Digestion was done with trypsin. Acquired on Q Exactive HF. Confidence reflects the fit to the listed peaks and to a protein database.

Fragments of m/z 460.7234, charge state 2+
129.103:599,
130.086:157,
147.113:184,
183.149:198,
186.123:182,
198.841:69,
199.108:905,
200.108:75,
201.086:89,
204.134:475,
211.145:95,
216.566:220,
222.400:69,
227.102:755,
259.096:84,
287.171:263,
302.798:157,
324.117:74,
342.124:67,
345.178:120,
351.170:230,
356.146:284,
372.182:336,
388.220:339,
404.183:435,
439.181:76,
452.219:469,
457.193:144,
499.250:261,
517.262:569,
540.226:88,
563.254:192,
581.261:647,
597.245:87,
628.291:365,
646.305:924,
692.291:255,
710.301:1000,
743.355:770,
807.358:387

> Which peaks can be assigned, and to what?
147.113 y1+; 204.134 y2+; 351.170 y3+; 452.219 y4+; 581.261 y5+; 710.301 y6+; 807.358 y7+; 404.183 y7++; 211.145 b2+; 129.103 y1-H2O+; 130.086 y1-NH3+; 186.123 y2-H2O+; 287.171 y3-CH4SO+; 388.220 y4-CH4SO+; 517.262 y5-CH4SO+; 563.254 y5-H2O+; 646.305 y6-CH4SO+; 692.291 y6-H2O+; 743.355 y7-CH4SO+; 372.182 y7-CH4SO++; 183.149 a2+; 356.146 internal-PEE; 457.193 internal-PEET

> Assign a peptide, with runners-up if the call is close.
- IPEETM(+15.99)GK, probability 99%

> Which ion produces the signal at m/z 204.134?
m/z: 204.134 | Ion: y2+ | Description: the last 2 residues (GK), charge 1+

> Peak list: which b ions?
b2.